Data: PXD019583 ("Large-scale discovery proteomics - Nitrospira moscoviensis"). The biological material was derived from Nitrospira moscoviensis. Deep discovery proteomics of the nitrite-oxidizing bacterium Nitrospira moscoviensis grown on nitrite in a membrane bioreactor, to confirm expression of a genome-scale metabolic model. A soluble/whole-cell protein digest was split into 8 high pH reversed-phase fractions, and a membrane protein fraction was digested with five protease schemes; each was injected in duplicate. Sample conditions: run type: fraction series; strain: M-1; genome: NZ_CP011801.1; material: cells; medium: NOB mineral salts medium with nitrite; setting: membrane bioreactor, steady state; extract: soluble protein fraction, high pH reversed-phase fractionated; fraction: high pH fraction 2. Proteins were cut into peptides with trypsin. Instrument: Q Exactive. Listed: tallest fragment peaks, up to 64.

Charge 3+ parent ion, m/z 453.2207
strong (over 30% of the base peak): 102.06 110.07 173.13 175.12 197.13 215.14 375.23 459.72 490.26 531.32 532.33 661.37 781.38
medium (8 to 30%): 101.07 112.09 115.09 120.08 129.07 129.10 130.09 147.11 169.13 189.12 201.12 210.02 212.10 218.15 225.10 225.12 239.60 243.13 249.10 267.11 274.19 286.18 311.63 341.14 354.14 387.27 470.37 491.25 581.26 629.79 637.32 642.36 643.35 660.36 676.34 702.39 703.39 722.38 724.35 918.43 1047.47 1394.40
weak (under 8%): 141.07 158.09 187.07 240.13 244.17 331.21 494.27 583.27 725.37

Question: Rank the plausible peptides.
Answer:
#1 VPNEHGSFN[Deamidated]SLR (very strong)

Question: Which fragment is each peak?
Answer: {"102.06": "E immonium", "110.07": "H immonium", "112.09": "R-17 immonium", "120.08": "F immonium", "158.09": "y1-17", "169.13": "a2", "175.12": "y1", "197.13": "b2", "341.14": "int PNE", "375.23": "y3", "459.72": "y8^2+", "490.26": "y4", "581.26": "y10^2+", "583.27": "b11-18^2+", "629.79": "y11^2+", "637.32": "y5", "724.35": "y6", "781.38": "y7", "918.43": "y8", "1047.47": "y9"}

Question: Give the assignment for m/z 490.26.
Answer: m/z 490.26: y4, the last 4 residues (NSLR), charge 1+.

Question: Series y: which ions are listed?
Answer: y1, y3, y4, y5, y6, y7, y8, y9, y10 and y11.